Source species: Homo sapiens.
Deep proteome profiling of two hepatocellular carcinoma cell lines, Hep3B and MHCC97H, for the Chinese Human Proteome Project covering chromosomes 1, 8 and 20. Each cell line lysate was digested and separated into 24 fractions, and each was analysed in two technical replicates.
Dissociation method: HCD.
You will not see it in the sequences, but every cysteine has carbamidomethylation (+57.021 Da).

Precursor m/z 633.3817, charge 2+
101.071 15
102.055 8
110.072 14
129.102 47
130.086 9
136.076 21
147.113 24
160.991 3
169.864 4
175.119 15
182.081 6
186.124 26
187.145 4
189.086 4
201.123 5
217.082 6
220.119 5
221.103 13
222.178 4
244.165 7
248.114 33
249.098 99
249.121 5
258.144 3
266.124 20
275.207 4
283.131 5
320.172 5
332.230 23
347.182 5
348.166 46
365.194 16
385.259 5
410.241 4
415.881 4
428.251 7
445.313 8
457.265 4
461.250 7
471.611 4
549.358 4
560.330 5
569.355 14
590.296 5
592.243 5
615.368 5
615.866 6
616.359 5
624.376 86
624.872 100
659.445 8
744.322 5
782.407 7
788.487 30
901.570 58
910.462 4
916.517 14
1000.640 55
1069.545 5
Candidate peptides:
  QHVIETLIGKK | secure
Mods: none
Theoretical neutral mass: 1264.7503 Da
Explained intensity: 81%
Backbone bonds with an ion: 9 of 10
Neutral mass: 1264.749 Da
Residues whose order the peaks leave open: T6-L7
Ions assigned: y1 147.113, y2 275.207, y3 332.230, y4 445.313, y6 659.445, y7 788.487, y8 901.570, y9 1000.640, y10++ 569.355, b2 266.124, b3 365.194, b10++ 560.330, y1-H2O 129.102, y1-NH3 130.086, b2-H2O 248.114, b2-NH3 249.098, b3-H2O 347.182, b3-NH3 348.166, b4-NH3 461.250, b5-NH3 590.296, b8-H2O 916.517, a1 101.071, precursor-H2O++ 624.376, precursor-NH3++ 624.872, int. GK 186.124, int. IETL 457.265, immonium E 102.055, immonium H 110.072